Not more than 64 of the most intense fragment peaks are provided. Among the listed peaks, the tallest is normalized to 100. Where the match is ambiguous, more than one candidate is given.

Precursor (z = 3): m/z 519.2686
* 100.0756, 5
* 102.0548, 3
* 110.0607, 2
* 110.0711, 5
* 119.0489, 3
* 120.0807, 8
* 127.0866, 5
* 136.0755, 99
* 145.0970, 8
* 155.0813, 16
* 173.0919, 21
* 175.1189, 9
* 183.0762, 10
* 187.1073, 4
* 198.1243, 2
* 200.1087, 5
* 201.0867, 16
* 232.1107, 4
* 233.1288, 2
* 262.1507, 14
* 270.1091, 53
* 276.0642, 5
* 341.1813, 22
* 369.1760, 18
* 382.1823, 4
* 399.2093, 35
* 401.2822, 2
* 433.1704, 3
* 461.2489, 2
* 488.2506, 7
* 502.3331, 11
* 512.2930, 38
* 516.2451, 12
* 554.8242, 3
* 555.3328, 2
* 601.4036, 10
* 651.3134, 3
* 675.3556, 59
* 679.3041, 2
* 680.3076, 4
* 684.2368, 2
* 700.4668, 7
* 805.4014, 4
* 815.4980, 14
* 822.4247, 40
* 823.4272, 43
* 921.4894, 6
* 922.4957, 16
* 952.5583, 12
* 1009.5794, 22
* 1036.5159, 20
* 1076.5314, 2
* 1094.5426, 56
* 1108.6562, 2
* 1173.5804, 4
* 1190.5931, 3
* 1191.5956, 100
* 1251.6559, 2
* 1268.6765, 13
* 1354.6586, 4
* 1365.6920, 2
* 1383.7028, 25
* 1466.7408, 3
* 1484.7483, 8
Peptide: ATDC(cam)VGHDVVTLLR [99%]
Mods: carbamidomethylation on C4
Mass error: +1.0 ppm
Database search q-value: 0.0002
Neutral mass: 1554.784 Da
Assignments: 110.0711: immonium H; 145.0970: a2; 155.0813: b2-H2O; 173.0919: b2; 175.1189: y1; 270.1091: b3-H2O; 401.2822: y3; 502.3331: y4; 554.8242: y10^2+; 601.4036: y5; 700.4668: y6; 815.4980: y7; 952.5583: y8; 1009.5794: y9; 1108.6562: y10; 1251.6559: y11-NH3; 1268.6765: y11; 1365.6920: y12-H2O; 1383.7028: y12; 1466.7408: y13-H2O; 1484.7483: y13

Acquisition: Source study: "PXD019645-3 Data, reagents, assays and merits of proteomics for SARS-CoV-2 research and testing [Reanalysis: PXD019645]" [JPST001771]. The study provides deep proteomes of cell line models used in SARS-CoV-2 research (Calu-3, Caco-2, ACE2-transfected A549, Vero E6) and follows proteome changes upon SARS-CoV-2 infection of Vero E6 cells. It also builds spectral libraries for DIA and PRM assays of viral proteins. Sample details: material: cells. Protein cleavage by trypsin. Spectrometer: Orbitrap Fusion Lumos.